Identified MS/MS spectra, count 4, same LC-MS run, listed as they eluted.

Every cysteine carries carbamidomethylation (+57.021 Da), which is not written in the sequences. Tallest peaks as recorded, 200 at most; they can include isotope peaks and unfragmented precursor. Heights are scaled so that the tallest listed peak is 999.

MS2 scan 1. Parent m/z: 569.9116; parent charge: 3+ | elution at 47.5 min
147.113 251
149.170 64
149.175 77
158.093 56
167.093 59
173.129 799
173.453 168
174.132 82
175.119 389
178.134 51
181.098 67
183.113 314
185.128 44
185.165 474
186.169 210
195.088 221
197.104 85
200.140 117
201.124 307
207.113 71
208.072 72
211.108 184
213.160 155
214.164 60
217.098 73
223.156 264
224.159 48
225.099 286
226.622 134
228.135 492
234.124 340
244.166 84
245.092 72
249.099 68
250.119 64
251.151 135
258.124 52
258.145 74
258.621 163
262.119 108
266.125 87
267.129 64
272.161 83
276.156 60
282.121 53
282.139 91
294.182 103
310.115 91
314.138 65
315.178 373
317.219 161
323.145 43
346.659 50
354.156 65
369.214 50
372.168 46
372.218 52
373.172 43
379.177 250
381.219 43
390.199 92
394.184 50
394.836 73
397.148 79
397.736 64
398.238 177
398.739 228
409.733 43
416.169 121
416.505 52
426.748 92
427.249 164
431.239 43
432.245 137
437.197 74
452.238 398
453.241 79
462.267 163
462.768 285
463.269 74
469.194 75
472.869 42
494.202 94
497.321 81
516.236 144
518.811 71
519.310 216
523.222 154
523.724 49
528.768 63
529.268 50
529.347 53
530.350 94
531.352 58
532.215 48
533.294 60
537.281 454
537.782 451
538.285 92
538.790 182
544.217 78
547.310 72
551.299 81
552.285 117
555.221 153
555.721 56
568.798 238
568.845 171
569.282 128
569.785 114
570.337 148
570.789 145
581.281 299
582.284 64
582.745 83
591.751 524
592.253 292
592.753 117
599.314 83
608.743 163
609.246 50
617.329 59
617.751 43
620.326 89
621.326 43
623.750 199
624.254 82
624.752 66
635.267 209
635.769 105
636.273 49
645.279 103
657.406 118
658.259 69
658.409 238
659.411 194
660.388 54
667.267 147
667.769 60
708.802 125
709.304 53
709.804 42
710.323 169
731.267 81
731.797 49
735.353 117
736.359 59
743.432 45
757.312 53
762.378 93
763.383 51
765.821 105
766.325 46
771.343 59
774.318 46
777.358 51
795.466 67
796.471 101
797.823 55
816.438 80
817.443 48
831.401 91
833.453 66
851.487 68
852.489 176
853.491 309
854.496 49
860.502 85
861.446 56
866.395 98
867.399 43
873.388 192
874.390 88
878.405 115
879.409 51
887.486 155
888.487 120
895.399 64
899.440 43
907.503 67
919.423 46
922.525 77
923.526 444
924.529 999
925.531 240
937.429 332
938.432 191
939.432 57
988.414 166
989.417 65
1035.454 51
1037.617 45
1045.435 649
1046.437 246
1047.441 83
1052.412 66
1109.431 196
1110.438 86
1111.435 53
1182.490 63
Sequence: LNFSHGDYEEHGM(ox)R, 0.99
Identified fragments: y1-NH3+ 158.093; y1+ 175.119; a2+ 200.140; b2-NH3+ 211.108; y4-CH4SO++ 226.622; b2+ 228.135; y4++ 258.621; internal SHG 282.121; internal HGD 310.115; y5-H2O++ 314.138; y3-CH4SO+ 315.178; y5++ 323.145; internal FSH-H2O 354.156; internal FSH 372.168; y3+ 379.177; internal SHGD 397.148; y7-CH4SO++ 437.197; y4-CH4SO+ 452.238; y4-CH4SO+ M+1 453.241; y7++ 469.194; y12+++ 494.202; y4+ 516.236; b9-H2O++ 523.222; b9-H2O++ M+1 523.724; y13+++ 532.215; y9++ 555.221; y9++ M+1 555.721; b5-H2O+ 581.281; b5-H2O+ M+1 582.284; y10-CH4SO++ 591.751; y10-CH4SO++ M+1 592.253; y10-CH4SO++ M+2 592.753; y10++ 623.750; y10++ M+1 624.254; y10++ M+2 624.752; y11-CH4SO++ 635.267; y11-CH4SO++ M+1 635.769; y11-CH4SO++ M+2 636.273; y5+ 645.279; y11-H2O++ 658.259; y11++ 667.267; y11++ M+1 667.769; y6-CH4SO+ 710.323; y12-H2O++ 731.797; y13-CH4SO++ 765.821; y13-CH4SO++ M+1 766.325; b7+ 771.343; y6+ 774.318; y13++ 797.823; y7-CH4SO+ 873.388; y7-CH4SO+ M+1 874.390; y8-CH4SO+ 988.414; y8-CH4SO+ M+1 989.417; b9-H2O+ 1045.435; b9-H2O+ M+1 1046.437; b9-H2O+ M+2 1047.441; y8+ 1052.412; y9+ 1109.431; y9+ M+1 1110.438; y9+ M+2 1111.435; y10-CH4SO+ 1182.490

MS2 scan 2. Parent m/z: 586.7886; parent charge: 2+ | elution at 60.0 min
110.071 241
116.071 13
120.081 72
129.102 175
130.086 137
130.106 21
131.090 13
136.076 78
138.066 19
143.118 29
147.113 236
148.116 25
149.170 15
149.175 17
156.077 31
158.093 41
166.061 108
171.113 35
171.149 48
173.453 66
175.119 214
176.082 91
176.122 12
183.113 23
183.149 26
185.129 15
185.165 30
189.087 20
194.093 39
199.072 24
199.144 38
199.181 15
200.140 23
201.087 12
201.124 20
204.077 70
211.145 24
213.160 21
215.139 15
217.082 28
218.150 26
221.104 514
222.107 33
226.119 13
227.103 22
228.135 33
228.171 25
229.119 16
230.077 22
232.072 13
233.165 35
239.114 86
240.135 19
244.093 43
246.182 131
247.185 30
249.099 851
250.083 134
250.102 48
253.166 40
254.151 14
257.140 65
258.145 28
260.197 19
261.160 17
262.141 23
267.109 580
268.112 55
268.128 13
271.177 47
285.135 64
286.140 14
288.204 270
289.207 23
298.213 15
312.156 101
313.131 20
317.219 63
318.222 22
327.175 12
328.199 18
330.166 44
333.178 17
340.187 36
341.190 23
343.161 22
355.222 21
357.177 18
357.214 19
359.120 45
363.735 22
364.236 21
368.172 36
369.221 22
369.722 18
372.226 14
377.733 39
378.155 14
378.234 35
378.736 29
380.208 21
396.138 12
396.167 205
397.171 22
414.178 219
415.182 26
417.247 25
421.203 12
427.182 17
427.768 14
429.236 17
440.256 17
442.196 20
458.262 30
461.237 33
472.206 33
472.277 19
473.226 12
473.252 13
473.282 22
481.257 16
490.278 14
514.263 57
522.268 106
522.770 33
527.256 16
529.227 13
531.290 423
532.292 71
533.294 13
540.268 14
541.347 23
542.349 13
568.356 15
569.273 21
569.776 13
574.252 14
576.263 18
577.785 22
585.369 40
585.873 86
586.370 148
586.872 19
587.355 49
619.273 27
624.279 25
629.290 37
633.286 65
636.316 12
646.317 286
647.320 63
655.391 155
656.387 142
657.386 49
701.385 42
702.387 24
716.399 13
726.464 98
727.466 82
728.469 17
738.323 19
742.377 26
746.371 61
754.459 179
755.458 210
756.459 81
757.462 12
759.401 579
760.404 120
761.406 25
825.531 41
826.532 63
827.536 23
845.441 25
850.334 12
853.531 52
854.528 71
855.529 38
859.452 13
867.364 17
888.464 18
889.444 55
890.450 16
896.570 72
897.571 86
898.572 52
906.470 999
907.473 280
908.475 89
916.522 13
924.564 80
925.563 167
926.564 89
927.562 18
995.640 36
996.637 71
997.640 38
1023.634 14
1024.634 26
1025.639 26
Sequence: EHFLDNELR, 0.99
Identified fragments: immonium H 110.071; immonium F 120.081; y1-NH3+ 158.093; y1+ 175.119; y1+ M+1 176.122; internal LD-CO 201.124; internal LD 229.119; internal DN 230.077; internal FL-CO 233.165; a2+ 239.114; internal NE 244.093; b2-H2O+ 249.099; b2-H2O+ M+1 250.102; y4-H2O++ 257.140; internal FL 261.160; b2+ 267.109; b2+ M+1 268.112; y2-NH3+ 271.177; internal HF 285.135; internal HF M+1 286.140; y2+ 288.204; y2+ M+1 289.207; internal LDN 343.161; internal NEL 357.177; internal DNE 359.120; y6++ 380.208; b3-H2O+ 396.167; b3-H2O+ M+1 397.171; b3+ 414.178; b3+ M+1 415.182; y3+ 417.247; internal LDNE 472.206; y4-NH3+ 514.263; y8++ 522.268; y8++ M+1 522.770; y4+ 531.290; y4+ M+1 532.292; y4+ M+2 533.294; parent-H2O++ 577.785; b5-H2O+ 624.279; y5-NH3+ 629.290; y5+ 646.317; y5+ M+1 647.320; b6-H2O+ 738.323; y6-NH3+ 742.377; y6+ 759.401; y6+ M+1 760.404; y6+ M+2 761.406; b7-H2O+ 867.364; y7-H2O+ 888.464; y7-NH3+ 889.444; y7-NH3+ M+1 890.450; y7+ 906.470; y7+ M+1 907.473; y7+ M+2 908.475
Probable second peptide in the scan: LRGTLNVVAVK [z=2] - y1+ 147.113; y2+ 246.182; y3+ 317.219; b5+ 541.347; b6+ 655.391; b7+ 754.459; b8+ 853.531; b9+ 924.564; b10+ 1023.634

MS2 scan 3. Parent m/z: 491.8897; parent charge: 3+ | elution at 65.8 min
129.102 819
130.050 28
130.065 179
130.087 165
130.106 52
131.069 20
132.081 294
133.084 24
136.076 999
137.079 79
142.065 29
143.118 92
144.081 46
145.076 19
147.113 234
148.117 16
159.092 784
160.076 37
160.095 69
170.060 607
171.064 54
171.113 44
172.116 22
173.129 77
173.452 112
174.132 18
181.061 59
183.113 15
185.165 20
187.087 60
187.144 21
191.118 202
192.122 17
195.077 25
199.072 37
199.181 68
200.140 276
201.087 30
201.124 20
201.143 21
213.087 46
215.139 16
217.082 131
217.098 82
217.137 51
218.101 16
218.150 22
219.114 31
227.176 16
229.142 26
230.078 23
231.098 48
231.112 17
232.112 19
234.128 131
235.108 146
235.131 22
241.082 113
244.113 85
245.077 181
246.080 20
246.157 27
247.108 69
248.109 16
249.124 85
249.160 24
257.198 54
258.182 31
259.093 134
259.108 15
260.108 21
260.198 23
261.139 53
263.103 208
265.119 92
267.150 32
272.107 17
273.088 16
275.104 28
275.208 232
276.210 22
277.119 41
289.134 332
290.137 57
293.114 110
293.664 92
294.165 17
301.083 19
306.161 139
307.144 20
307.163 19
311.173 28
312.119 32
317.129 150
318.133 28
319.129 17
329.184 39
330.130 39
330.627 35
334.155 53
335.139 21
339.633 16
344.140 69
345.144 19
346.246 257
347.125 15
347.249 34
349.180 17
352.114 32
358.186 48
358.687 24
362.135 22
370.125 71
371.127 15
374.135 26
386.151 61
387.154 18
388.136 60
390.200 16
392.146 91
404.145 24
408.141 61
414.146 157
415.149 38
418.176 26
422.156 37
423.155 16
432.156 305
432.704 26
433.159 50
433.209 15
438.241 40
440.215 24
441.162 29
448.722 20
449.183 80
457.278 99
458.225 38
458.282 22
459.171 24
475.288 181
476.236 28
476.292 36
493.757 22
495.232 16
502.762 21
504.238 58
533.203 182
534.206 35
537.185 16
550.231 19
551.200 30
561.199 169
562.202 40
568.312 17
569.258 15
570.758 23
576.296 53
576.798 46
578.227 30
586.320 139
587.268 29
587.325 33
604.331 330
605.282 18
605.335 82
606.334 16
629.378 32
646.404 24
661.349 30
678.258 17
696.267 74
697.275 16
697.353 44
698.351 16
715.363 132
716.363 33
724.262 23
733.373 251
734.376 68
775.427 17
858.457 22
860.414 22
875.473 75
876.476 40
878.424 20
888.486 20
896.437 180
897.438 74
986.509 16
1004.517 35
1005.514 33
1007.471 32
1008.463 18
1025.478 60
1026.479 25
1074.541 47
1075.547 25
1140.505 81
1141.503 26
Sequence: WFDEYEEEAKK, 0.99
Identified fragments: y1-H2O+ 129.102; y1-NH3+ 130.087; immonium Y 136.076; immonium Y M+1 137.079; y1+ 147.113; y1+ M+1 148.117; immonium W 159.092; immonium W M+1 160.095; y4-H2O++ 229.142; y2-H2O+ 257.198; y2-NH3+ 258.182; y2+ 275.208; y2+ M+1 276.210; y5-H2O++ 293.664; y5-H2O++ M+1 294.165; a2+ 306.161; a2+ M+1 307.163; internal EAK-H2O 311.173; internal EEA-H2O 312.119; internal EAK 329.184; internal EEA 330.130; b2+ 334.155; y3+ 346.246; y3+ M+1 347.249; y6-H2O++ 358.186; y6-H2O++ M+1 358.687; internal EEE-H2O 370.125; internal EEE-H2O M+1 371.127; internal FDE-H2O 374.135; internal EEE 388.136; internal FDE 392.146; internal EYE-H2O 404.145; internal DEY 408.141; internal EYE 422.156; internal EYE M+1 423.155; y7++ 448.722; b3+ 449.183; y4-H2O+ 457.278; internal EEAK 458.225; y4-H2O+ M+1 458.282; internal EEEA 459.171; y4+ 475.288; y4+ M+1 476.292; y8-H2O++ 504.238; internal DEYE 537.185; a4+ 550.231; internal EYEE 551.200; y9++ 570.758; b4+ 578.227; y5-H2O+ 586.320; y5-H2O+ M+1 587.325; y5+ 604.331; y5+ M+1 605.335; y5+ M+2 606.334; y6-H2O+ 715.363; y6-H2O+ M+1 716.363; y6+ 733.373; y6+ M+1 734.376; y7-H2O+ 878.424; y7+ 896.437; y7+ M+1 897.438; y8-H2O+ 1007.471; y8+ 1025.478; y8+ M+1 1026.479; y9+ 1140.505; y9+ M+1 1141.503

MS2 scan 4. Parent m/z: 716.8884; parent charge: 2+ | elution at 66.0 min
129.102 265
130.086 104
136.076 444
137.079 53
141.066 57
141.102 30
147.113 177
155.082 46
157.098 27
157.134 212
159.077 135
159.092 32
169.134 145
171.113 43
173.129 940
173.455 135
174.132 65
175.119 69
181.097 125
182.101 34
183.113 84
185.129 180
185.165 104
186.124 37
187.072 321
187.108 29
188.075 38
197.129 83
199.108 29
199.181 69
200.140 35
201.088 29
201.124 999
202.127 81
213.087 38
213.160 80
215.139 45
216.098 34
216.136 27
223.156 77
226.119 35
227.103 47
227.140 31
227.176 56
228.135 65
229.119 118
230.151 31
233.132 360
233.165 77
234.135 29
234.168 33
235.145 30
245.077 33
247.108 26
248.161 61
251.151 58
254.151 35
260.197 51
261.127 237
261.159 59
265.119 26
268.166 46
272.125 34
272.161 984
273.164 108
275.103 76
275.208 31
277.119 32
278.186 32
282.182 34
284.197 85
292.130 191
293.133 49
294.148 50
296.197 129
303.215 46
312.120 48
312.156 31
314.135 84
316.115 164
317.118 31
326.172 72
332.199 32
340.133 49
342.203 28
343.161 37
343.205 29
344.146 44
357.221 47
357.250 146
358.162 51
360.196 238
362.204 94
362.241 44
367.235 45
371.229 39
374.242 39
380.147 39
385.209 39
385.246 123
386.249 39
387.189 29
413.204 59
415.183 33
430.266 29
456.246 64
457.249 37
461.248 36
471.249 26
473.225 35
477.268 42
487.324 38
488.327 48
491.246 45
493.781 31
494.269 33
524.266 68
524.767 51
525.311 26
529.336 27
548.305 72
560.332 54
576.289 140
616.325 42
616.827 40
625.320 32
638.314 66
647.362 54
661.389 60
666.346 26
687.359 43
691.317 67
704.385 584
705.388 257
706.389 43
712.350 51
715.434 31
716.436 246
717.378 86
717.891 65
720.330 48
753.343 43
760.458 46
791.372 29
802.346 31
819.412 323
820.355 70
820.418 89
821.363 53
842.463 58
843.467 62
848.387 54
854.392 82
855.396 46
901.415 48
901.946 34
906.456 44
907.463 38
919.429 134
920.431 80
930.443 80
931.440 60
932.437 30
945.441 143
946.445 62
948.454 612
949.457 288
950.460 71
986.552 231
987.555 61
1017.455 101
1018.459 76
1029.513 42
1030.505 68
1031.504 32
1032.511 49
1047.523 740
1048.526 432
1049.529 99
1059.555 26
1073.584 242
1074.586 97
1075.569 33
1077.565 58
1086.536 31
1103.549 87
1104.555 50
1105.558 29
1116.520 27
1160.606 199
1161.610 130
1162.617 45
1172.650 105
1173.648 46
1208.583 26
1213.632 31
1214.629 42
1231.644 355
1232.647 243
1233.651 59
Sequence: M(ox)LVSPEVLADSKK, 0.90
Identified fragments: y1-H2O+ 129.102; y1-NH3+ 130.086; y1+ 147.113; b2-CH4SO+ 197.129; a2+ 233.132; a2+ M+1 234.135; b2+ 261.127; y2+ 275.208; b3-CH4SO+ 296.197; a3+ 332.199; b3+ 360.196; y3+ 362.241; y4+ 477.268; y9++ 493.781; y5+ 548.305; y6+ 661.389; y7+ 760.458; y9+ 986.552; y9+ M+1 987.555; y10+ 1073.584; y10+ M+1 1074.586; y11+ 1172.650; y11+ M+1 1173.648

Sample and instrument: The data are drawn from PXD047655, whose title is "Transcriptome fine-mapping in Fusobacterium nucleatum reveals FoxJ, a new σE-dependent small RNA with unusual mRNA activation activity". Organism of origin: Fusobacterium nucleatum subsp. nucleatum ATCC 23726. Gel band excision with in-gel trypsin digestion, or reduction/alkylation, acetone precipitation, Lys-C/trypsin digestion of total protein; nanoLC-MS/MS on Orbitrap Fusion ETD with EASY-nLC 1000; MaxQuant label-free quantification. Recorded for this sample: strain: ATCC 23726; material: cells; genome: NZ_CP028109.1. Proteins were digested with trypsin. Peptides were fragmented with HCD and the spectra were recorded on Orbitrap Fusion.